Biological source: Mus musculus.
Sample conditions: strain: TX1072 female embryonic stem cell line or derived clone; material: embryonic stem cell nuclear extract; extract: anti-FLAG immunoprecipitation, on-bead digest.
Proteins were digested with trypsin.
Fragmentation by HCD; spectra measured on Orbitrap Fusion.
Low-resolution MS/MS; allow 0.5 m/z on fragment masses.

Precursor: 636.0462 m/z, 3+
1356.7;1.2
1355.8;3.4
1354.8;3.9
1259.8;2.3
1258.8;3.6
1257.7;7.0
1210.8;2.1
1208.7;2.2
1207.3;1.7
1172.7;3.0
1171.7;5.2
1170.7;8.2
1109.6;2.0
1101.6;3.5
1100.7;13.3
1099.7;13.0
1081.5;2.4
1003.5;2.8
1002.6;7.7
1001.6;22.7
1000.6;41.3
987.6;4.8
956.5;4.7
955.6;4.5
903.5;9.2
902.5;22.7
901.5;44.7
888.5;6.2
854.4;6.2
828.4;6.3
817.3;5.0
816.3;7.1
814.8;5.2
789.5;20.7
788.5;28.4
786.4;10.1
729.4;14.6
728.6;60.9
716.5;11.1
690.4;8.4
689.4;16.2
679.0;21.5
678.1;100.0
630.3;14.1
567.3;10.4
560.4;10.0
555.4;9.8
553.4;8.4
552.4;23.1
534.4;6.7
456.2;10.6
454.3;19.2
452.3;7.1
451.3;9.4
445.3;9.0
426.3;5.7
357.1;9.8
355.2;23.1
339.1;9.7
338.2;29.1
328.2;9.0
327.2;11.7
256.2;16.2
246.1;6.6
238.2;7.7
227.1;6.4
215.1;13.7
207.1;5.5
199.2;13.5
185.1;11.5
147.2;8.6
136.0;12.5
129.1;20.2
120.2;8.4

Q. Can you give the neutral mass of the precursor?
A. 1905.117 Da = 3 × (m/z − 1.00728).

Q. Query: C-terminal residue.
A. K = lysine.

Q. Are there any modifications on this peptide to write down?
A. Yes, record cyclisation to pyroglutamate on the N-terminus.

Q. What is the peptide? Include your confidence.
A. [-17.0265]-QLLLTPSAVVIVEDAKVK
Confidence in the match: 99%

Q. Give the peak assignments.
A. y(1) = 147.2; y(2) = 246.1; y(4) = 445.3; y(5) = 560.4; y(6) = 689.4; y(7) = 788.5; y(8) = 901.5; y(9) = 1000.6; y(10) = 1099.7; y(11) = 1170.7; y(12) = 1257.7; y(13) = 1354.8; y(13)++ = 678.1; y(14)++ = 728.6; b(3) = 338.2; b(4) = 451.3; b(5) = 552.4; y(1)-H2O = 129.1; b(2)-H2O = 207.1; b(5)-H2O = 534.4; b(9)-H2O = 888.5; b(10)-H2O = 987.6; b(11)-H2O = 1100.7; prec-H2O+++ = 630.3; b(5) 13C = 553.4; y(6) 13C = 690.4; y(8) 13C = 902.5; y(9) 13C = 1001.6; b(11)-H2O 13C = 1101.6; y(11) 13C = 1171.7; y(12) 13C = 1258.8; y(13) 13C = 1355.8

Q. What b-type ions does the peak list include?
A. b3, b4 and b5.

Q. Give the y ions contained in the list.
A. y1, y2, y4, y5, y6, y7, y8, y9, y10, y11, y12, y13 and y14.

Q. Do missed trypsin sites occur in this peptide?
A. 1; cleavage was missed after K16.

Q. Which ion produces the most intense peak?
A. That peak, m/z 678.1, is y(13)++: the last 13 residues (PSAVVIVEDAKVK), charge 2+.